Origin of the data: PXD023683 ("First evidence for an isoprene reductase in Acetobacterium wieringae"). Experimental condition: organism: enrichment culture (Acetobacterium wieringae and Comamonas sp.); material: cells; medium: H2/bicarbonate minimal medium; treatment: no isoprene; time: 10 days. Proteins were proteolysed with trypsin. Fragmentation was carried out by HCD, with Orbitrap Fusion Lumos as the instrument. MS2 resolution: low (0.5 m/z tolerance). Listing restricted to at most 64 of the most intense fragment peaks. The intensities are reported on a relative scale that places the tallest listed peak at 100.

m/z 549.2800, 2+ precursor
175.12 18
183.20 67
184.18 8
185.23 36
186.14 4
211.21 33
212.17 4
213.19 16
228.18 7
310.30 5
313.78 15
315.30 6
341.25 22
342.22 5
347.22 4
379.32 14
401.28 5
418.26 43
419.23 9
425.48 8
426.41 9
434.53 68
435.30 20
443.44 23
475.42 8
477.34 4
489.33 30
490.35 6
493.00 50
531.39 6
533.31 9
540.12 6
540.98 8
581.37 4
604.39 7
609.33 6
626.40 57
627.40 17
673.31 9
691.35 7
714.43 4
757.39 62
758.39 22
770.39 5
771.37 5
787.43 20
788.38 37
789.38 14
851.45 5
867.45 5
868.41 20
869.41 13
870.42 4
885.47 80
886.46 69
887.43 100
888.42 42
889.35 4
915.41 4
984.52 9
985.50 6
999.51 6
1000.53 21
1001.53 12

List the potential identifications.
IVQMHANER [very strong, 99%]

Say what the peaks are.
m/z 175.12: y1
m/z 185.23: a2
m/z 213.19: b2
m/z 313.78: y5++
m/z 341.25: b3
m/z 379.32: y6++
m/z 401.28: y3-NH3
m/z 418.26: y3
m/z 419.23: y3 13C
m/z 443.44: y7++
m/z 489.33: y4
m/z 490.35: y4 13C
m/z 493.00: y8++
m/z 581.37: a5
m/z 626.40: y5
m/z 627.40: y5 13C
m/z 757.39: y6
m/z 758.39: y6 13C
m/z 867.45: y7-H2O
m/z 868.41: y7-NH3
m/z 869.41: y7-NH3 13C
m/z 885.47: y7
m/z 984.52: y8
m/z 985.50: y8 13C